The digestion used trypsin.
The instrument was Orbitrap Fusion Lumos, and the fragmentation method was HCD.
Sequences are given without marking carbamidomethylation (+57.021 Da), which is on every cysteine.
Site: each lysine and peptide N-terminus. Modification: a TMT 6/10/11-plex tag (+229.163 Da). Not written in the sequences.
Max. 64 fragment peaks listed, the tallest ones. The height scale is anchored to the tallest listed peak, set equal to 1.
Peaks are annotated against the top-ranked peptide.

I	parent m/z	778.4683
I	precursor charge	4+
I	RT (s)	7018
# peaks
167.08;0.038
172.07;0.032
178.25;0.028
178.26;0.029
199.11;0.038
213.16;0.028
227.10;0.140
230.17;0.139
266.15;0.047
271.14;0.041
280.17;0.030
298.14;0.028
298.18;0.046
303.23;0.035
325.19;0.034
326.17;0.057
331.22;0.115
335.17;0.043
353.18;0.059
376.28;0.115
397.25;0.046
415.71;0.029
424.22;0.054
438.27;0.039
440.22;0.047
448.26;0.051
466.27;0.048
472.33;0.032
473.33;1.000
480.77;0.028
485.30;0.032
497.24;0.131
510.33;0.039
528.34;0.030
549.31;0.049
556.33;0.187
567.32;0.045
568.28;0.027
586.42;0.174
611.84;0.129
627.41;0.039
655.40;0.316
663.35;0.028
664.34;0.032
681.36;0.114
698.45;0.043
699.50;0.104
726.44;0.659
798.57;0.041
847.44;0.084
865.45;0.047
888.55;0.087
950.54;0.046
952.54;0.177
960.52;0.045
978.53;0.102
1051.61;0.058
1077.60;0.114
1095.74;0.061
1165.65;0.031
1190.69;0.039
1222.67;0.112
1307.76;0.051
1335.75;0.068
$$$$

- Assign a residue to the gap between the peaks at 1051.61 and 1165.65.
  Gap: 114.04 | Match: asparagine (N) | Residue mass: 114.04

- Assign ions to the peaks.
  - y2, 473.33
- b6, 726.44
- b5, 655.40
- b4, 556.33
- b8, 952.54
- y3, 586.42
- internal PE, 227.10
- tag ion, 230.17
- internal PEVNG, 497.24
- y1, 376.28
- b1, 331.22
- b11, 1222.67
- y4, 699.50
- y15^2, 888.55
- b12, 1335.75
- y8, 1095.74
- internal PPAS, 353.18
- b9, 1051.61
- internal PEV, 326.17
- a12, 1307.76
- internal PPASI, 466.27
- internal PPA, 266.15
- internal PEVN, 440.22
- internal PSL, 298.18
- internal PSLV, 397.25
- internal PPASIT, 567.32
- a6, 698.45
- y5, 798.57
- internal VNG, 271.14
- a5, 627.41
- internal PSLVI, 510.33
- internal PE-CO, 199.11
- a1, 303.23
- internal PGAV, 325.19
- internal NG, 172.07
- b3, 485.30
- b10, 1165.65
- internal PSL-H2O, 280.17
- a4, 528.34
- internal LV, 213.16
- internal APE, 298.14

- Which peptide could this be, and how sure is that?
  - TPGAVAPEVNGLPPASITNPSLVIIPK (0.99)

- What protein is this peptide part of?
  4Fe-4S ferredoxin iron-sulfur binding domain protein (Dhaf_3360, B8G2M8), residues 197 to 223.

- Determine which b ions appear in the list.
  b1, b3, b4, b5, b6, b8, b9, b10, b11 and b12.